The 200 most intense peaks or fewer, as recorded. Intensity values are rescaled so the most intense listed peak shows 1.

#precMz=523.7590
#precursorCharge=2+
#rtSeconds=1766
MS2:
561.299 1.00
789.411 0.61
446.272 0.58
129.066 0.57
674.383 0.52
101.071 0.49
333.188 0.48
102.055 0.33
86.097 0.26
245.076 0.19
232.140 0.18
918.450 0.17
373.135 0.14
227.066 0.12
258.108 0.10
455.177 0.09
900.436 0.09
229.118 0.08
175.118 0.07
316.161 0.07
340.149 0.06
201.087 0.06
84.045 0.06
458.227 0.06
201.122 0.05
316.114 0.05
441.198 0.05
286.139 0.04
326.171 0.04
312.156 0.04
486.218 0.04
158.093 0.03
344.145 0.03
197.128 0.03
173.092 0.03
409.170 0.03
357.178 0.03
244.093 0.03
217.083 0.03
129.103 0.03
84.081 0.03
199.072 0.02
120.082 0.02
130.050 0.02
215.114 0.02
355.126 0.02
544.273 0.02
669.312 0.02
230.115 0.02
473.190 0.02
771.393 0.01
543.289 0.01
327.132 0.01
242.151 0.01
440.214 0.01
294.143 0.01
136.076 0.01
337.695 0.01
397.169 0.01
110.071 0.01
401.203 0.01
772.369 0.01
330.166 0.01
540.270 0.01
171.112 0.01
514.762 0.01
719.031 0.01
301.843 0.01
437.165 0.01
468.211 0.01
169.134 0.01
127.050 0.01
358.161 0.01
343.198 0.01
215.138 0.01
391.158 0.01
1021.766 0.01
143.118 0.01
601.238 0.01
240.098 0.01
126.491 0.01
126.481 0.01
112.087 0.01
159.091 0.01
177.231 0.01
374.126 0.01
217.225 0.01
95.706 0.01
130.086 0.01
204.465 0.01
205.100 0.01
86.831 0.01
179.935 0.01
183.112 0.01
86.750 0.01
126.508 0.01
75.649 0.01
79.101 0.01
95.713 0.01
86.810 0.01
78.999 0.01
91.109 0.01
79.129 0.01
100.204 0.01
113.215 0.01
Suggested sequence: GAEDLDITGR
P(correct): 0.99
Formula: C42H71N13O18; Cleavages seen: 8 of 9; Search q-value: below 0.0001; From protein: Nicotinamide N-methyltransferase (SMACR_02565, A0A8S8ZHA8); Organism: Sordaria macrospora; Measured neutral mass: 1045.503 Da; Order not fixed by the main ion series: G1-A2
Interpreted peaks: imm. E-18 = 84.045; imm. L/I = 86.097; a2 = 101.071; imm. E = 102.055; imm. R-17 = 112.087; b2 = 129.066; y1-17 = 158.093; AE-28 internal = 173.092; y1 = 175.118; IT-18 internal = 197.128; AE internal = 201.087; DL-28 internal = 201.122; y2-17 = 215.114; IT internal = 215.138; ED-28 internal = 217.083; ED-18 internal = 227.066; DL internal = 229.118; a3 = 230.115; y2 = 232.140; b3-18 = 240.098; ED internal = 245.076; b3 = 258.108; DIT-18 internal = 312.156; AED internal = 316.114; y3-17 = 316.161; DIT internal = 330.166; y3 = 333.188; y6^2 = 337.695; EDL-18 internal = 340.149; DLD internal = 344.145; b4-18 = 355.126; EDL internal = 358.161; b4 = 373.135; y4 = 446.272; a5 = 458.227; b5-18 = 468.211; EDLD internal = 473.190; b5 = 486.218; y5-18 = 543.289; y5-17 = 544.273; y5 = 561.299; y6 = 674.383; y7-18 = 771.393; y7 = 789.411; y8-18 = 900.436; y8 = 918.450

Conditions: The sample is from Sordaria macrospora. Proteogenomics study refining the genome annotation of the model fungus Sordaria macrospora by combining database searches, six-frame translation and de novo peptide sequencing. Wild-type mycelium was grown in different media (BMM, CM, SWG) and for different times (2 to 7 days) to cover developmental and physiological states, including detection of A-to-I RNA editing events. Sample conditions: strain: R19027 (wild type); genotype: wild type; genome: PRJNA391581; material: mycelium; time: 7 days; medium: BMM liquid medium; method: trypsin digestion, pH 8. Enzymatic digestion was performed using trypsin.